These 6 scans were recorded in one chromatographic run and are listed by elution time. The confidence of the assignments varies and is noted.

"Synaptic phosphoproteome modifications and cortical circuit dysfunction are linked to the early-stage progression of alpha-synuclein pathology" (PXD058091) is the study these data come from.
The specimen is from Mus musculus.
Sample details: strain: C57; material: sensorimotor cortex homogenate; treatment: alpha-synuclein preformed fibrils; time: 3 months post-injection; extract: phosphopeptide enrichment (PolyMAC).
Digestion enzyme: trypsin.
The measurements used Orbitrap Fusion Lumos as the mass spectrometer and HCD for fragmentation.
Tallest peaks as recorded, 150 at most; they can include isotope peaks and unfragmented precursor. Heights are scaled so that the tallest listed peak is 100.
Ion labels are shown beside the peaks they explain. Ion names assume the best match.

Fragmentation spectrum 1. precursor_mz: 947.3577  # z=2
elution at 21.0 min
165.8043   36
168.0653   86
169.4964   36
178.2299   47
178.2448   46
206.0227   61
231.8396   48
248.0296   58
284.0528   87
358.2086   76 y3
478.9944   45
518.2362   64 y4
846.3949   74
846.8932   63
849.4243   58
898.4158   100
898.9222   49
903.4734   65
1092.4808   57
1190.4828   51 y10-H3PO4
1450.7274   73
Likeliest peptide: SETSSNPS(ph)S(ph)PEIC(cam)PNK
Certainty: about even, 50%

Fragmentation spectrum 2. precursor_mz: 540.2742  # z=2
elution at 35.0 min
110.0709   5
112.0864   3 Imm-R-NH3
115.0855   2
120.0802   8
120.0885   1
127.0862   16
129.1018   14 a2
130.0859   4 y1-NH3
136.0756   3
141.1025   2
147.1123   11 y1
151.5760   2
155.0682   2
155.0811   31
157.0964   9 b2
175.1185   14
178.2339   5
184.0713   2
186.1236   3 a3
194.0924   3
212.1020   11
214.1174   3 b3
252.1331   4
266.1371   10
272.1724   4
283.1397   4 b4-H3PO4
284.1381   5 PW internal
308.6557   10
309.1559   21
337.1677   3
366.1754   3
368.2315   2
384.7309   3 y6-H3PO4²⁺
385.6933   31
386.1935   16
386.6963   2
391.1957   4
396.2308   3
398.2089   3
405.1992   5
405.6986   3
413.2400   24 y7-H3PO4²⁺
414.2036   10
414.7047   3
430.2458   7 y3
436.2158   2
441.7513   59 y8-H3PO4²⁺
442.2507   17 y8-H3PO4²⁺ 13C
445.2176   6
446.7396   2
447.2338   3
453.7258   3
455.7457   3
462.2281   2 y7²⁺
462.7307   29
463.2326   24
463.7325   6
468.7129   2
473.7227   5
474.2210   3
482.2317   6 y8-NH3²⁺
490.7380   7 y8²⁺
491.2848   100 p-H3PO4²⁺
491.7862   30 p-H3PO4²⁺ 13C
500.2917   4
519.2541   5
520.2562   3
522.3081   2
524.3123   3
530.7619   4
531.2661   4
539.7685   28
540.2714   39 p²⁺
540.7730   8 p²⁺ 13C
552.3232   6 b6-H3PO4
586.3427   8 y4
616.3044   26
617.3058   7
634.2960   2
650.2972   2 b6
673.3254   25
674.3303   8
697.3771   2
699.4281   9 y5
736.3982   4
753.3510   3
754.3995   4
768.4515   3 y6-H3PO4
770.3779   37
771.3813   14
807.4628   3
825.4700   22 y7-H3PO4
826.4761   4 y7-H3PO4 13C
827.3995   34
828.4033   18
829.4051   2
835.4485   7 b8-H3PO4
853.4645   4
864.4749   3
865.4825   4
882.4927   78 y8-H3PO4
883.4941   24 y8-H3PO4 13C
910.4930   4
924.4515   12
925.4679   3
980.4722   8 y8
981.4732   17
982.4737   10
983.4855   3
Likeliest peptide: VGGS(ph)IRPWK
Certainty: almost certain, 99%
Calculated monoisotopic mass: 1078.5325 Da | Precursor mass error: +1.3 ppm

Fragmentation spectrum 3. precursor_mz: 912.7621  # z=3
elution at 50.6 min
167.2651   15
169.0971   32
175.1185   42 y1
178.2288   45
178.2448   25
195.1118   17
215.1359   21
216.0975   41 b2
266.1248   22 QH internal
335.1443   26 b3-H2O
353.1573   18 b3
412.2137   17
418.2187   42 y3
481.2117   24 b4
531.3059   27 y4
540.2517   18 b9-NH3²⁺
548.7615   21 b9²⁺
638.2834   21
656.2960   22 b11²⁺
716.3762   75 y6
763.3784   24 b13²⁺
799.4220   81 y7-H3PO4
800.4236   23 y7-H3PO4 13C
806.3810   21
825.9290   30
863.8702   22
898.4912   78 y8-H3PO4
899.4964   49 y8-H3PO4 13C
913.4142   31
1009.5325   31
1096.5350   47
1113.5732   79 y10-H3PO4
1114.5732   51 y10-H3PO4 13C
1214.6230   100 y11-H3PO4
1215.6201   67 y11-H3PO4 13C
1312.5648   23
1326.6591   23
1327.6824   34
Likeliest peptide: SQHQTKEEQSQITSQVT(ph)GQIGWR
Certainty: almost certain, 99%
Calculated monoisotopic mass: 2735.2664 Da | Precursor mass error: -0.7 ppm

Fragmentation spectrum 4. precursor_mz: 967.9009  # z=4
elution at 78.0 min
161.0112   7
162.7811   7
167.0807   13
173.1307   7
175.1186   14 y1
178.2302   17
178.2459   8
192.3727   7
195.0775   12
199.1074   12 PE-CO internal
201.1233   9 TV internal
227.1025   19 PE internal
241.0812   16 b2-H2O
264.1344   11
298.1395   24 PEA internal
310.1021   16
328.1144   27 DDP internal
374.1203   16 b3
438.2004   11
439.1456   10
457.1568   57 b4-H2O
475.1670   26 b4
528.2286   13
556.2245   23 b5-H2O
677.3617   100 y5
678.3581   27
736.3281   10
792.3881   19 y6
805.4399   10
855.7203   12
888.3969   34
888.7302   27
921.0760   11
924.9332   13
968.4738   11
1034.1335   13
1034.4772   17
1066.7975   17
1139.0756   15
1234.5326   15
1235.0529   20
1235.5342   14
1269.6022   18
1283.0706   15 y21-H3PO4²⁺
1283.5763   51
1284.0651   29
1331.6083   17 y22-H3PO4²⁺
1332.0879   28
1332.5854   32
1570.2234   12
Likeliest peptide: (ac)-SEDTVPEAAS(ph)PPPSQGQHYFDRFS(ph)EDDPEYLR
Certainty: about even, 50%
Alternative assignments: (ac)-SEDTVPEAAS(ph)PPPS(ph)QGQHYFDRFSEDDPEYLR, about even, 40%
Positional isomers that this scan does not fully resolve.

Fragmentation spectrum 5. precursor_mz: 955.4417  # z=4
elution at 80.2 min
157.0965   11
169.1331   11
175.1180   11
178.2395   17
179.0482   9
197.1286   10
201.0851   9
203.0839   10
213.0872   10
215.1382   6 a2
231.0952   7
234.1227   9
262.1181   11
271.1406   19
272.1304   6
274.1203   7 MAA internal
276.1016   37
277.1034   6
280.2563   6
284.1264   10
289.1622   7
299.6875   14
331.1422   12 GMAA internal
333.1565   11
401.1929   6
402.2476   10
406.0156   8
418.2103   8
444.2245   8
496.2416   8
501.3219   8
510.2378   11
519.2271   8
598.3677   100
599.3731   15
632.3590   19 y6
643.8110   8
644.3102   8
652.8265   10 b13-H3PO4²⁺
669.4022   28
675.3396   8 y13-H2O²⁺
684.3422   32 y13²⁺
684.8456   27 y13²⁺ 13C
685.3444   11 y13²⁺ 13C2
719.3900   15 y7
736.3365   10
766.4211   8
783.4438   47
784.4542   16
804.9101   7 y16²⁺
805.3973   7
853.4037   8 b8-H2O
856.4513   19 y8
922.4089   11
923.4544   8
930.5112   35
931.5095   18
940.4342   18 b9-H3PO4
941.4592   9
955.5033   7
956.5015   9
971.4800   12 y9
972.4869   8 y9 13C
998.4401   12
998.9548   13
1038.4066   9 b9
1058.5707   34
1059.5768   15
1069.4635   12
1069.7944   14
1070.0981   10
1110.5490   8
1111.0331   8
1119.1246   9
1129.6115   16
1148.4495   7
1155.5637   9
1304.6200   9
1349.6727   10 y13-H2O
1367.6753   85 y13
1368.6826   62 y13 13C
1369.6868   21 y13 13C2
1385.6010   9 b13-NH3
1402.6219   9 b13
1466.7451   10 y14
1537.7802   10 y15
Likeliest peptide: ELC(cam)SGPARS(ph)PPVAMETASTGMAAVPDALDHSPSSTLK
Certainty: about even, 50%
Alternative assignments: ELC(cam)S(ph)GPARSPPVAMETASTGMAAVPDALDHSPSSTLK, about even, 40%
Positional isomers that this scan does not fully resolve.

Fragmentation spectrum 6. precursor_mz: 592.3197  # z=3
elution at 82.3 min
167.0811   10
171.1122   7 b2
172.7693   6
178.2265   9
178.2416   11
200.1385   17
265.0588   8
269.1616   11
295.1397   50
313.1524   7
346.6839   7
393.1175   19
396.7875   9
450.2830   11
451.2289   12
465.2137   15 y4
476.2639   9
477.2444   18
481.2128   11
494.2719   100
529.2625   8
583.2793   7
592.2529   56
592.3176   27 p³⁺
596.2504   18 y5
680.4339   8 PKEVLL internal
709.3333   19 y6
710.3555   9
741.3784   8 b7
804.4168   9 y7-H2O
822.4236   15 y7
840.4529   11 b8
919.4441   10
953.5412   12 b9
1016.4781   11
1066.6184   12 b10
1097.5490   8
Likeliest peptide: VATDPKEVLLLMSAC(cam)K
Certainty: highly likely, 90%
Calculated monoisotopic mass: 1773.9369 Da | Precursor mass error: +0.2 ppm